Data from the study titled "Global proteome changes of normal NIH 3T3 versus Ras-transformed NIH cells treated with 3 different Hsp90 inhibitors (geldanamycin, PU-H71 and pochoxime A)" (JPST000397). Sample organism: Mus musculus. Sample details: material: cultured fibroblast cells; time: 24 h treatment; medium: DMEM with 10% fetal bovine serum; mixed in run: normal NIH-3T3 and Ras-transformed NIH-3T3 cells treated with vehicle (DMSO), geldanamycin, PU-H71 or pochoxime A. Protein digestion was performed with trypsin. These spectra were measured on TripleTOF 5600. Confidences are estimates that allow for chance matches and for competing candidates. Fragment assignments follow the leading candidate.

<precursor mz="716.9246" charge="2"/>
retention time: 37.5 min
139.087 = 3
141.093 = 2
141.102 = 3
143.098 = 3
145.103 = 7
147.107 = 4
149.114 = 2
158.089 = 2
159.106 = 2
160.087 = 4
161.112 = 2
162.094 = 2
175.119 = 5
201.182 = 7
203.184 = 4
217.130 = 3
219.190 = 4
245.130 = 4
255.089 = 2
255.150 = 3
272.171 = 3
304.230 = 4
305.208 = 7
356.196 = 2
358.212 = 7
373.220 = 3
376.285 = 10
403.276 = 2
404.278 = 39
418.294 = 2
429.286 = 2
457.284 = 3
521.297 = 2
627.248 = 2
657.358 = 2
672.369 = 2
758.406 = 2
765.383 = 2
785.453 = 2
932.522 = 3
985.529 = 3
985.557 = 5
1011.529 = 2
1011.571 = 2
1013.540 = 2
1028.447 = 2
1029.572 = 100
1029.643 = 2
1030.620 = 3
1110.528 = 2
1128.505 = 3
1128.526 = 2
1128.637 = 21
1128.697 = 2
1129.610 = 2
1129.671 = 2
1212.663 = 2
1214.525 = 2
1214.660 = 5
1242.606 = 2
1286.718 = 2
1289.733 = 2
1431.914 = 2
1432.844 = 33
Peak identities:
175.119	y1
272.171	y2
373.220	y3
672.369	y6
785.453	y7
932.522	y8
1029.572	y9
404.278	b1
158.089	y1-NH3
356.196	y3-NH3
1011.571	y9-H2O
376.285	a1
1432.844	precursor
245.130	internal PF
358.212	internal PFL
457.284	internal PFLV
657.358	internal PFLVAE
Peptide call: (itraq8)-VPFLVAETPR
Posterior probability: 0.99
Mods: an iTRAQ 8-plex tag on the N-terminus
Formula: C60[13C]7H109N16[15N]O17
Calculated mass: 1431.8393 Da
Backbone bonds with an ion: 7 of 9
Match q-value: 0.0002
Source protein: 5'-AMP-activated protein kinase catalytic subunit alpha-1 (Prkaa1, Q5EG47)
Protein positions: 375-384
Protein's organism: Mus musculus